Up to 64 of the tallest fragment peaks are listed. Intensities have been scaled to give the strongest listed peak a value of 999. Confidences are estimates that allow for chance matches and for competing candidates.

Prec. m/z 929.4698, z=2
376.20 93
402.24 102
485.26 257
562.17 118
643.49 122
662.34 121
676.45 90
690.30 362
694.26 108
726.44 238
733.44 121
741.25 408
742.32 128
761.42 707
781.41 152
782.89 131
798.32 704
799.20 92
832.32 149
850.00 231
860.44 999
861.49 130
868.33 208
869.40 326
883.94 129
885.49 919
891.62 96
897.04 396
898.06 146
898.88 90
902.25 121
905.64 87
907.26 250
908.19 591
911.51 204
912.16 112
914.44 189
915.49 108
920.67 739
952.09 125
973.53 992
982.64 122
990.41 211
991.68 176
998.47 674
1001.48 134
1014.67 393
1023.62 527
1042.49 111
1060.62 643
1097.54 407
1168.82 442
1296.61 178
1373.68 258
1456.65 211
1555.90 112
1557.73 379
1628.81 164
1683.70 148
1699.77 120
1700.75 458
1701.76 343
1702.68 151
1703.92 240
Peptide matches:
1) [+229.1629]-ATC[+57.0215]QAVLSPSEYFR, 0.99
Monoisotopic mass: 1856.9294 Da; Intensity explained: 53%; Cleavages seen: 10 of 13; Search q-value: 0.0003; Protein match: IgGFc-binding protein (FCGBP, Q9Y6R7); Taxon: Homo sapiens; Peptide ends: one end was not made by the enzyme
Annotated peaks: b(2) (402.24); y(3) (485.26); b(3) (562.17); a(4) (662.34); b(4) (690.30); a(5) (733.44); b(5) (761.42); y(6)-NH3 (781.41); y(6) (798.32); y(6) isotope (799.20); b(6) (860.44); b(6) isotope (861.49); y(7) (885.49); precursor-H2O^2+ (920.67); b(7) (973.53); y(8) (998.47); b(8)-H2O (1042.49); b(8) (1060.62); y(9) (1097.54); y(11) (1296.61); b(11) (1373.68); y(12) (1456.65); y(13) (1557.73); b(13) (1683.70)

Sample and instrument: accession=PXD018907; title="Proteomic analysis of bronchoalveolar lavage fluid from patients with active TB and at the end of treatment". Sample: Homo sapiens. Conditions of this sample: material: bronchoalveolar lavage fluid supernatant; mixed groups: active TB pretreatment and end of treatment in one TMT set; extract: albumin and IgG depleted, C18 StageTip fractionated peptides; fraction: fraction 5. The enzyme used for digestion was trypsin. Acquisition details: instrument Orbitrap Fusion Lumos, fragmentation CID. The fragment scans are low resolution (about ±0.5 m/z).